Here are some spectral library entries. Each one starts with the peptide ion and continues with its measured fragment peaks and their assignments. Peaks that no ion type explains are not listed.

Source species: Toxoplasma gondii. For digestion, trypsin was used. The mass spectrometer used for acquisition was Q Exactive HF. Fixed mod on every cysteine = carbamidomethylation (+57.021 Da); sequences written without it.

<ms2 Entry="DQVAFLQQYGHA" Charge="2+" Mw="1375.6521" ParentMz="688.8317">
<masses>110.072 120.081 209.102 227.066 227.114 244.092 284.135 343.159 414.197 447.202 686.290 816.395 963.464 1034.500</masses>
<heights>0.085 0.082 0.056 0.119 0.121 1.000 0.127 0.271 0.088 0.149 0.131 0.191 0.185 0.174</heights>
<annotation>"imm H" "imm F" "y2-H2O" "b2-NH3" "y2" "b2" "y3" "b3" "b4" "y4" "y6-NH3" "y7" "y8" "y9"</annotation>
</ms2>
Reliability: 0.99